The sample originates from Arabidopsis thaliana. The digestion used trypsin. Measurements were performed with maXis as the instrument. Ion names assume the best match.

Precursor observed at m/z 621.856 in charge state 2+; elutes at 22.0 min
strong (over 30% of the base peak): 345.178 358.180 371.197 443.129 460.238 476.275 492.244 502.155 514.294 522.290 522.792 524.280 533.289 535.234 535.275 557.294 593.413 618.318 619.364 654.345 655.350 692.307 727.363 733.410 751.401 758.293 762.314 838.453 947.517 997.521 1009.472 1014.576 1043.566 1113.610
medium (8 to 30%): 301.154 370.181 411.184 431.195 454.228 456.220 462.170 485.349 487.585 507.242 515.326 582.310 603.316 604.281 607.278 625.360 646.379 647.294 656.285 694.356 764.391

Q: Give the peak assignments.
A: 476.275 [y4] | 522.290 [y10(2+)] | 533.289 [y5] | 646.379 [y6] | 733.410 [y7] | 997.521 [b10] | 1043.566 [y10]

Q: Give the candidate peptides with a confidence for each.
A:
1. KAPNVSLGETVK (prob. 99%)